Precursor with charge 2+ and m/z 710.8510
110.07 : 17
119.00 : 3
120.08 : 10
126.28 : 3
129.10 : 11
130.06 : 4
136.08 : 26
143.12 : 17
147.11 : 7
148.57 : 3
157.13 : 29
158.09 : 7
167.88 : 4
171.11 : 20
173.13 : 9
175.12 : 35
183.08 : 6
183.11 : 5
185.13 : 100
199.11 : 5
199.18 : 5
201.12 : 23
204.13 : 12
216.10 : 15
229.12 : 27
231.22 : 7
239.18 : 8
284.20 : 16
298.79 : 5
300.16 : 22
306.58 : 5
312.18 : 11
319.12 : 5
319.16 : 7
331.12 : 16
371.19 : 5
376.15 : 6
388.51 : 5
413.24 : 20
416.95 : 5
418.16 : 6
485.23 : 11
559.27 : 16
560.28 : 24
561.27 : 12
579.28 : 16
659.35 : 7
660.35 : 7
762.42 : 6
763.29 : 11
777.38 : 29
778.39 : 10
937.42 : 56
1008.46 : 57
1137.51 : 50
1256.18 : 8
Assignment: LAVEAGSSFGW(+3.99)HR, probable, 90%
Formula: C63H93N19O19
Matched intensity: 65%
Bonds covered: 7 of 12
From protein: Transketolase (Synpcc7942_0538, Q31QU9)
Precursor neutral mass: 1419.687 Da
Order not fixed by the main ion series: L1-A2, G6-F9, G10-W11
Peak annotations: 175.12: y(1)+, 312.18: y(2)+, 559.27: y(4)+, 937.42: y(8)+, 1008.46: y(9)+, 1137.51: y(10)+, 185.13: b(2)+, 284.20: b(3)+, 413.24: b(4)+, 158.09: y(1)-NH3+, 485.23: y(3)-NH3+, 157.13: a(2)+, 143.12: int. AV-CO, 171.11: int. AV, 201.12: int. VE-CO, 216.10: int. AGS, 229.12: int. VE, 300.16: int. AVE, 371.19: int. AVEA, 110.07: immonium H, 120.08: immonium F

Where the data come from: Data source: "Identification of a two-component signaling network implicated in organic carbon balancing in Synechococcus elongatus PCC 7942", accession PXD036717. This one is from Synechococcus elongatus PCC 7942 = FACHB-805. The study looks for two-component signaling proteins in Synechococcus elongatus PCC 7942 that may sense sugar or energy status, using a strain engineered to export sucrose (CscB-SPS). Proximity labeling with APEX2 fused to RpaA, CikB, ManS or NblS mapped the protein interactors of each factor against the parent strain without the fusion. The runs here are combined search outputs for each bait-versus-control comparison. Recorded for this sample: strain: PCC 7942; material: cells; genotype: sucrose export strain (CscB-SPS); extract: streptavidin-enriched biotinylated proteins; comparison: RpaA-APEX2 bait versus parent strain without fusion. The protein sample was treated with trypsin for digestion. Data acquired on Q Exactive. Where isotope peaks gave a fragment's charge, it was converted to its singly charged m/z.